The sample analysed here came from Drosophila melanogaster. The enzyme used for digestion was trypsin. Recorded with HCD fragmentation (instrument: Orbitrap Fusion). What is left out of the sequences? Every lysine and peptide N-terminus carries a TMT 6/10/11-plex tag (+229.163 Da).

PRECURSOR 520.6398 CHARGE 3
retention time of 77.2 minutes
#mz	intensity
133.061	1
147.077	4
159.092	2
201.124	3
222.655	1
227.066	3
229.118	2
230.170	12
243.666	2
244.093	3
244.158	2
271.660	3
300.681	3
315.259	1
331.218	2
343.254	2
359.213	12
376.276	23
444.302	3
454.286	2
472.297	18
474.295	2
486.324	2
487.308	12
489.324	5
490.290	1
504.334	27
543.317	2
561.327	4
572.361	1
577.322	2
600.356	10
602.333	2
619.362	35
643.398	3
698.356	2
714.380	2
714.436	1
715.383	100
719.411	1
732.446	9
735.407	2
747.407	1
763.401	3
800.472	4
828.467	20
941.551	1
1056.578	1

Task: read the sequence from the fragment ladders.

Precursor (3+) at m/z 520.6398: neutral mass 1558.898 Da.

y series from the C-terminal end, starting value H2O + H+ (19.018):
y1 376.276: +357.258 = K(+229.16)
y2 504.334: +128.058 = Q
y3 619.362: +115.028 = D
y4 732.446: +113.084 = L/I
Gap from the last y ion to MH+: 827.46 = a gap of unknown composition

b series | from N-terminus | start H+ (1.007):
b1 359.213: +358.206 = E with the terminal +229.16
b2 472.297: +113.084 = L/I
b3 600.356: +128.059 = Q
b4 715.383: +115.027 = D
b5 828.467: +113.084 = L/I
b6 941.551: +113.084 = L/I
b7 1056.578: +115.027 = D
What remains between the final b ion and the whole peptide (MH+, less water)? 485.32 = possibly K(+229.16) + Q

Matched to EIQDLLDQK, 1558.897 Da calc. Caveat: nothing in these steps tells L from I.

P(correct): 99%
Assigned peaks: 376.276 is y1+, 504.334 is y2+, 619.362 is y3+, 732.446 is y4+, 359.213 is b1+, 472.297 is b2+, 600.356 is b3+, 715.383 is b4+, 828.467 is b5+, 941.551 is b6+, 1056.578 is b7+, 486.324 is y2-H2O+, 487.308 is y2-NH3+, 244.158 is y2-NH3++, 602.333 is y3-NH3+, 714.436 is y4-H2O+, 454.286 is b2-H2O+, 698.356 is b4-NH3+, 331.218 is a1+, 444.302 is a2+, 572.361 is a3+, 800.472 is a5+, 201.124 is int. DL-CO, 229.118 is int. DL, 244.093 is int. QD, 230.170 is tag ion